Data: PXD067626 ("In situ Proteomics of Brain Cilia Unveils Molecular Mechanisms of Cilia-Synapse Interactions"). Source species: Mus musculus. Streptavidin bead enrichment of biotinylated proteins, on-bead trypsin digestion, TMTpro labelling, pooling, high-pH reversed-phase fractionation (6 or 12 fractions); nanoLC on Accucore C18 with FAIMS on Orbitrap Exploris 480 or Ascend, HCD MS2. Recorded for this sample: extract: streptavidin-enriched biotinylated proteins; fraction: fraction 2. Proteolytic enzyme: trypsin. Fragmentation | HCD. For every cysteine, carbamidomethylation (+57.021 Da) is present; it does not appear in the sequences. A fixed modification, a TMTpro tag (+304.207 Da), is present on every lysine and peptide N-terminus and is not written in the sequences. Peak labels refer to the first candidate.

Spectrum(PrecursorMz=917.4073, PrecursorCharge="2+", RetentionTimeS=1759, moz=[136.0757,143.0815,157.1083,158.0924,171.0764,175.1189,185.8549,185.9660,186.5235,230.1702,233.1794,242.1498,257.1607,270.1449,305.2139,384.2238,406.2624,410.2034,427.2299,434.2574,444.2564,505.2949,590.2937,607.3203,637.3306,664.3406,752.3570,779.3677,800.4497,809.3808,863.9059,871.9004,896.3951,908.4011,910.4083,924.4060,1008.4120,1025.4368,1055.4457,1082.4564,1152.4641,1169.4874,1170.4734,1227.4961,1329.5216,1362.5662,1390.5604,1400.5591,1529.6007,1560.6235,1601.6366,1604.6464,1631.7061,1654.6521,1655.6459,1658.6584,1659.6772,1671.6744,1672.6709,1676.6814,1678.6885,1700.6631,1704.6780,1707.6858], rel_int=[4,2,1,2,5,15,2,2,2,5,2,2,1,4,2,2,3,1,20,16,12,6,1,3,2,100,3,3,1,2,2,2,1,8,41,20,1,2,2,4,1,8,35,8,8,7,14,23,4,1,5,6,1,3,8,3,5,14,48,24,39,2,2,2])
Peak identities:
- 175.1189: y1
- 444.2564: y4
- 607.3203: y5
- 664.3406: y6
- 779.3677: y7
- 910.4083: y8
- 1025.4368: y9
- 1082.4564: y10
- 1169.4874: y11
- 1329.5216: y12
- 1400.5591: y13
- 434.2574: b1
- 505.2949: b2
- 752.3570: b4
- 809.3808: b5
- 924.4060: b6
- 1055.4457: b7
- 1170.4734: b8
- 1227.4961: b9
- 1390.5604: b10
- 1560.6235: b12
- 157.1083: y1-H2O
- 158.0924: y1-NH3
- 257.1607: y2-NH3
- 427.2299: y4-NH3
- 590.2937: y5-NH3
- 1008.4120: y9-NH3
- 1152.4641: b8-H2O
- 406.2624: a1
- 637.3306: a3
- 1362.5662: a10
- 908.4011: prec-H2O++
- 143.0815: int P[+15.9949]G-CO
- 171.0764: int P[+15.9949]G
- 270.1449: int P[+15.9949]GV
- 136.0757: immonium Y
- 305.2139: tag ion
Hits:
- EACSGDMDGYP[+15.9949]GVR (confidence 99%)
Chemical formula: C68[13C]7H117N19[15N]2O28S2 | Monoisotopic mass: 1832.7994 Da | Error: +0.4 ppm | Cleavages seen: 12 of 13 | From protein: Brevican core protein (Bcan, Q61361) | Residues: 221-234 | Observed mass: 1832.800 Da | Residues the ladder does not order: P11-G12